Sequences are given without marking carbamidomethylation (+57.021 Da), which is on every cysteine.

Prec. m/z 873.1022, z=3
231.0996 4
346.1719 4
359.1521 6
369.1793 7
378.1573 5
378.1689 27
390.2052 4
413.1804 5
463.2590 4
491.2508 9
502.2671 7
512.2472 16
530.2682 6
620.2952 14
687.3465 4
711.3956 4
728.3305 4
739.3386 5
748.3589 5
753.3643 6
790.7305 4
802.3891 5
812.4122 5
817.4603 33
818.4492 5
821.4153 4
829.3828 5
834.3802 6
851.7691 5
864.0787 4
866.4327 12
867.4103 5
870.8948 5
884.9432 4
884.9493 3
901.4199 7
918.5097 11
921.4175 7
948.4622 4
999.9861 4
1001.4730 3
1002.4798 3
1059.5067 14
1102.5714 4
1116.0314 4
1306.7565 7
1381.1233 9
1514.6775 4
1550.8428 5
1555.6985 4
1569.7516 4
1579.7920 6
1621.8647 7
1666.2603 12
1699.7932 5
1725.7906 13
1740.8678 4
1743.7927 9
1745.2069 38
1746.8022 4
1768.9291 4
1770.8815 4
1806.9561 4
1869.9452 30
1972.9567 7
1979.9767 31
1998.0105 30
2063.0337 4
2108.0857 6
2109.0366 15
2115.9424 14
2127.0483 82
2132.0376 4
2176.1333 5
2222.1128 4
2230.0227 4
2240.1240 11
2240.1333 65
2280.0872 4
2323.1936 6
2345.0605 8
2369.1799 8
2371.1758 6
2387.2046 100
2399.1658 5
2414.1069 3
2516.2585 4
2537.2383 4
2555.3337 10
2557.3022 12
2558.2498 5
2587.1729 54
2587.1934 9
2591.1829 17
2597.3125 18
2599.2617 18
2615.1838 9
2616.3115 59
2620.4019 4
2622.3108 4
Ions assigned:
m/z 817.4603: y7
m/z 918.5097: y8 +T
m/z 1306.7565: y11 +FKL
m/z 711.3956: y12^2 +D
m/z 1550.8428: y13 +E
m/z 1621.8647: y14 +A
m/z 884.9493: y15^2 +M[Oxidation]
m/z 1869.9452: y16 +T
m/z 1998.0105: y17 +Q
m/z 2127.0483: y18 +E
m/z 2240.1240: y19 +L
m/z 2387.2046: y20 +F
m/z 2516.2585: y21 +E
m/z 231.0996: b2 +TE
m/z 378.1689: b3 +F
m/z 491.2508: b4 +L
m/z 620.2952: b5 +E
m/z 748.3589: b6 +Q
m/z 1699.7932: b14
m/z 1979.9767: y17-18
m/z 2109.0366: y18-18
m/z 2176.1333: y19-64
m/z 2222.1128: y19-18
m/z 2323.1936: y20-64
m/z 2369.1799: y20-18
m/z 463.2590: a4
m/z 851.7691: p-64^3
m/z 390.2052: EFL internal
Proposed sequence: TEFLEQTM[Oxidation]AEDFKLTPFNQLAK
Est. probability: 99%
Competing matches: none found
Modifications: oxidation on M8
Molecular formula: C118H181N27O38S
Calculated monoisotopic mass: 2616.2782 Da
Share of listed intensity explained: 41%
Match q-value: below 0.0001
Species: Chryseobacterium nematophagum
Observed mass: 2616.285 Da
Residues whose order the peaks leave open: F12-L14, P16-K22

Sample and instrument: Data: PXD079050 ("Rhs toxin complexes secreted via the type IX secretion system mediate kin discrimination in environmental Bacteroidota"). The sample originates from Chryseobacterium nematophagum. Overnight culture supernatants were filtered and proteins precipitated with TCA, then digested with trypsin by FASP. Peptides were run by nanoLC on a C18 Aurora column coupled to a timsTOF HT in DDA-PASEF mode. Sample details: material: culture supernatant (secreted proteins); time: overnight culture; extract: TCA precipitation. Digestion: trypsin. Acquisition instrument: timsTOF HT.